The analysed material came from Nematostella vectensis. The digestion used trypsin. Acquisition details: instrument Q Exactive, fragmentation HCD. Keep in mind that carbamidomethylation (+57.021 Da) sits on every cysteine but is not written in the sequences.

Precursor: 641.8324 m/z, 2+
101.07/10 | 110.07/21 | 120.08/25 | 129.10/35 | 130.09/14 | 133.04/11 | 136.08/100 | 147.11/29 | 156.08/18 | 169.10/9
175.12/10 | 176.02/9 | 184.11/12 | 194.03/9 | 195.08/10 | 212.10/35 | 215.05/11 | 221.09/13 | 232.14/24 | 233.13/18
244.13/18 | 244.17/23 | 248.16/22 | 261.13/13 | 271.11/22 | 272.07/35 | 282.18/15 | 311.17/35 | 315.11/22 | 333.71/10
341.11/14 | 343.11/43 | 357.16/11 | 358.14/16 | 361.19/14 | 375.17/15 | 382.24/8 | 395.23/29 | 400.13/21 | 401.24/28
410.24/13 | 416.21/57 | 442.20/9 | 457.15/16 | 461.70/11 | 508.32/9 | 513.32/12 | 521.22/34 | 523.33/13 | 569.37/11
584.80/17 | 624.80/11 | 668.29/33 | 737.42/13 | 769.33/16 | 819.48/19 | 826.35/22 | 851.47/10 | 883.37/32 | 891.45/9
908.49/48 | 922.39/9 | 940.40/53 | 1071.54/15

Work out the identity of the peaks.
147.11: y(1)
248.16: y(2)
395.23: y(3)
508.32: y(4)
737.42: y(7)
851.47: y(8)
908.49: y(9)
1071.54: y(10)
584.80: y(11) 2+
212.10: b(2)
375.17: b(3)
129.10: y(1)-H2O
130.09: y(1)-NH3
195.08: b(2)-NH3
357.16: b(3)-H2O
358.14: b(3)-NH3
184.11: a(2)
120.08: Imm-F
136.08: Imm-Y

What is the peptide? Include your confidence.
NPYGNGTAIFTK - 99%

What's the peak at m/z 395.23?
The identity of the m/z 395.23 peak is y(3): the last 3 residues (FTK), charge 1+.

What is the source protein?
methylmalonate-semialdehyde dehydrogenase (CoA acylating) (NEMVEDRAFT_v1g177644, A7RGP1), residues 437 to 448.

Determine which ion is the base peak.
mz=136.08; ion=Imm-Y; description=the immonium ion of tyrosine

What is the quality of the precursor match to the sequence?
Error +11.6 ppm vs. calculated m/z 641.8250.